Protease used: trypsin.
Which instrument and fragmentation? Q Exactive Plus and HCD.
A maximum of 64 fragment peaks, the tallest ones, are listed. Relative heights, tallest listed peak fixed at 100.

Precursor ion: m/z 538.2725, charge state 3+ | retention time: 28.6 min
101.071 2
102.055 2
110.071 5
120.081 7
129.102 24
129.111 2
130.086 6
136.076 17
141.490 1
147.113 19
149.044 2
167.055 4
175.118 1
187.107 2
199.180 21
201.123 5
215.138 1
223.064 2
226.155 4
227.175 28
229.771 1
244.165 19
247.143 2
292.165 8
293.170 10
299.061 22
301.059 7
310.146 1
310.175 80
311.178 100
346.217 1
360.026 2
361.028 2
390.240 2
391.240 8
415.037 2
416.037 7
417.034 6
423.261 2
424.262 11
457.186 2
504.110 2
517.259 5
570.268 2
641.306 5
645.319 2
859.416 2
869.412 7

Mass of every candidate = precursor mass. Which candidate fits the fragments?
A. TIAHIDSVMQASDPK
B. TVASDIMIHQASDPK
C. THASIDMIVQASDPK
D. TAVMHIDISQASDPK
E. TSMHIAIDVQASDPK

E (TSMHIAIDVQASDPK).

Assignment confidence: very strong, 99%
Peaks accounted for:
  147.113 y1
  244.165 y2
  517.259 y5
  645.319 y6
  859.416 y8
  457.186 b4
  570.268 b5
  641.306 b6
  869.412 b8
  129.102 y1-H2O
  130.086 y1-NH3
  226.155 y2-H2O
  101.071 immonium Q
  110.071 immonium H